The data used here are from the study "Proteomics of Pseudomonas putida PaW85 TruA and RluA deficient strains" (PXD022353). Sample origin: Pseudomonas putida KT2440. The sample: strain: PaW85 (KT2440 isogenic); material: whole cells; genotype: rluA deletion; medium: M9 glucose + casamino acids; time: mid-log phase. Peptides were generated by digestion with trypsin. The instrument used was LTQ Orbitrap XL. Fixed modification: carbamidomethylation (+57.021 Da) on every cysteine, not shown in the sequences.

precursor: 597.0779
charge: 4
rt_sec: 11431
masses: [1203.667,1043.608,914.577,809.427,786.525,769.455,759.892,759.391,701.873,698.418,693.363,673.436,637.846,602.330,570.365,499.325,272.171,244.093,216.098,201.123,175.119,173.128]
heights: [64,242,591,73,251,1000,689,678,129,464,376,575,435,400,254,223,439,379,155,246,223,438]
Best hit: KLGTVAQAVDQACEGAISAVLKR [confident]
Modified residues: only the fixed ones
Theoretical neutral mass: 2384.2846 Da
Organism: Pseudomonas putida
Measured neutral mass: 2384.282 Da
Order not fixed by the main ion series: K1-V5, G15-A16, S18-K22
Ion assignments:
b8: 769.455
y14++ isotope: 759.892
y14++: 759.391
y9: 914.577
y6: 673.436
b7: 698.418
internal TV-CO: 173.128
y12++: 637.846
y11++: 602.330
internal DQ: 244.093
y13-NH3++: 693.363
b6: 570.365
y7: 786.525
internal TV: 201.123
y10: 1043.608
b5: 499.325
y1: 175.119
internal DQ-CO: 216.098
y13++: 701.873
y11: 1203.667